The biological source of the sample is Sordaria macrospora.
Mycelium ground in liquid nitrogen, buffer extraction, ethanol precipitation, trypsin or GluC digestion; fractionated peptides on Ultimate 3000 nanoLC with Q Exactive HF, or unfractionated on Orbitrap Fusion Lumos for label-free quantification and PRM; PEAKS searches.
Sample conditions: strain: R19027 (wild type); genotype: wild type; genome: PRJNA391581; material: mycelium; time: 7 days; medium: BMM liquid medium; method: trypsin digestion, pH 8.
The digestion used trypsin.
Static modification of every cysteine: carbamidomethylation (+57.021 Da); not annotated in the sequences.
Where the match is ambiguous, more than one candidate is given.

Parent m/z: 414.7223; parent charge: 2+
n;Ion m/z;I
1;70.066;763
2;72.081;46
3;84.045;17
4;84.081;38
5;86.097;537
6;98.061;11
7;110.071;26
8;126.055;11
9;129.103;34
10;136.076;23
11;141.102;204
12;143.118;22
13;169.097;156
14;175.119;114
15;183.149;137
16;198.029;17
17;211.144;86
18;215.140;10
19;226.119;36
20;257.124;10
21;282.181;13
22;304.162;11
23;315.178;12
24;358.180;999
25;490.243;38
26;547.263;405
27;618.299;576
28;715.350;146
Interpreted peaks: 70.066 = imm. P | 84.045 = imm. E-H2O | 86.097 = imm. L/I | 141.102 = internal-PA-CO | 169.097 = internal-PA | 175.119 = y1 | 183.149 = a2 | 211.144 = b2 | 226.119 = internal-PAG | 282.181 = b3 | 304.162 = y2 | 358.180 = y6++ | 490.243 = y3 | 547.263 = y4 | 618.299 = y5 | 715.350 = y6
Proposed peptide: LPAGWER
Probability correct: 99%
Next best: none found
Modified residues: none
Molecular formula: C38H57N11O10
Mass error: +1.3 ppm
Intensity explained: 94%
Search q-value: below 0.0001
From protein: E3 ubiquitin-protein ligase (SMACR_06117, A0A8S8ZZX6)
Location: 245-251
Organism: Sordaria macrospora
Precursor neutral mass: 827.430 Da
Residues whose order the peaks leave open: none